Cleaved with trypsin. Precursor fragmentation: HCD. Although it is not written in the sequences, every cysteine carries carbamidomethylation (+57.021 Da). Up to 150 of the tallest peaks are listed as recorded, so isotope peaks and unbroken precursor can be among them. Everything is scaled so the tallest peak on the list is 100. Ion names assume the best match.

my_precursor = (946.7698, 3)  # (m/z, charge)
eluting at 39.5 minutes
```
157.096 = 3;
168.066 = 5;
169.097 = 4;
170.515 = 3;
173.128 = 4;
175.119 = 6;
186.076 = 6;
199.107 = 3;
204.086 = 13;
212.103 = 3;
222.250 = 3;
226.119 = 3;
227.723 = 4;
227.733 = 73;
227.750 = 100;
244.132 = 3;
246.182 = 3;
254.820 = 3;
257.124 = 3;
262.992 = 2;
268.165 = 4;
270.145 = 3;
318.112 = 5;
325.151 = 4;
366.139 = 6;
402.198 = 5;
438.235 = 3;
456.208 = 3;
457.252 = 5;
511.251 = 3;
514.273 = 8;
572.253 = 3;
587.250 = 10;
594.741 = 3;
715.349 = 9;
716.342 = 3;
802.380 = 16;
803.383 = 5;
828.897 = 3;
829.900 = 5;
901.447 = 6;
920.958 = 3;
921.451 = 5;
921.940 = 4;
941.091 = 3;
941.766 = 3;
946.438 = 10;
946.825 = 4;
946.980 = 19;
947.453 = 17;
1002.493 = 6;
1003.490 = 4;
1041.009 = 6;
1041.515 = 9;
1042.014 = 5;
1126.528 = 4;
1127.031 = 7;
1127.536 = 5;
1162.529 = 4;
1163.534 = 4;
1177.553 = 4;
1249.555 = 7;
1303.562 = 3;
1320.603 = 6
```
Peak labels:
175.119 y1
457.252 y4
514.273 y5
715.349 y7
802.380 y8
901.447 y9
1002.493 y10
1162.529 y11
1249.555 y12
1320.603 y13
1126.528 y21(2+)
318.112 b3
587.250 b6
1303.562 y13-NH3
941.091 parent-NH3(3+)
212.103 int. GPG
270.145 int. PAT
803.383 y8 isotope
1003.490 y10 isotope
1127.031 y21(2+) isotope
1127.536 y21(2+) 2nd isotope
1163.534 y11 isotope
Proposed sequence: ADMPATPNFQQVFAASCTVSSNGPGQR - 0.90
Modified residues: only the fixed ones
Calculated mass: 2837.2861 Da
Error: +0.5 ppm
Share of listed intensity explained: 26%
Bonds covered: 12 of 26